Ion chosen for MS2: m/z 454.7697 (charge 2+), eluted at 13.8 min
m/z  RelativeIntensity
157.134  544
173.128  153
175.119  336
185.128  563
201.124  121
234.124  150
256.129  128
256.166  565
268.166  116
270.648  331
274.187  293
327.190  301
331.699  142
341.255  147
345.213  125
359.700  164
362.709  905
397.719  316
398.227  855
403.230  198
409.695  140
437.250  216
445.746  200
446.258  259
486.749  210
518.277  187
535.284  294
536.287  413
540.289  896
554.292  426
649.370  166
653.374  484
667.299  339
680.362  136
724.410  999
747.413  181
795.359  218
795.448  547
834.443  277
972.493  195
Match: IAAIHEVR
Match confidence: almost certain, 99%
Chemical formula: C40H69N13O11
Calculated mass: 907.5240 Da
Error: +1.0 ppm
Intensity explained: 61%
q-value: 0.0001
From protein: Elongation factor G, mitochondrial (TGME49_260170, S8GCD1)
Location: 186-193
Protein's organism: Toxoplasma gondii
Observed mass: 907.525 Da
Peak assignments:
- 175.12: y1
- 274.19: y2
- 403.23: y3
- 540.29: y4
- 270.65: y4(2+)
- 653.37: y5
- 327.19: y5(2+)
- 724.41: y6
- 362.71: y6(2+)
- 795.45: y7
- 398.23: y7(2+)
- 185.13: b2
- 256.17: b3
- 157.13: a2
- 446.26: precursor-NH3(2+)

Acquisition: Organism: Toxoplasma gondii ME49. Conditions of this sample: extract: streptavidin enrichment of biotinylated proteins, in-gel tryptic digest. Enzyme: trypsin.